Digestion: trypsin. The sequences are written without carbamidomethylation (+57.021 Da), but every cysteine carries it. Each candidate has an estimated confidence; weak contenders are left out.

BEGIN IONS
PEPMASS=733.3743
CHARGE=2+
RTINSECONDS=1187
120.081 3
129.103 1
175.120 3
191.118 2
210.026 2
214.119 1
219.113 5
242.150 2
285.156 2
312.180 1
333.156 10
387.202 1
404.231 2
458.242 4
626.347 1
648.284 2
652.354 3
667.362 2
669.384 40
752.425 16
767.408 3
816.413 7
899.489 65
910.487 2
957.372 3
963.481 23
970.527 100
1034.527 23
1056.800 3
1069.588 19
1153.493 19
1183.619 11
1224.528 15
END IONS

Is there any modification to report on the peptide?
Yes, it bears oxidation on M7.

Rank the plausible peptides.
* FANVAFM[Oxidation]PLFHR - 99%

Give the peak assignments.
175.120 -> y1 +R; 312.180 -> y2 +H; 669.384 -> y5 +PLF; 816.413 -> y6 +M[Oxidation]; 963.481 -> y7 +F; 1034.527 -> y8 +A; 219.113 -> b2 +FA; 333.156 -> b3 +N; 652.354 -> y5-17; 752.425 -> y6-64; 899.489 -> y7-64; 970.527 -> y8-64; 191.118 -> a2; 285.156 -> internal ANV; 120.081 -> Imm-F

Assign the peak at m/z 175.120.
The ion at m/z 175.120 is y1, corresponding to the last residue (R), charge 1+.

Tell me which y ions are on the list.
y1, y2, y5, y6, y7 and y8.

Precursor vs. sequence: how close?
Referenced to the computed m/z of 733.3741, the error is +0.3 ppm.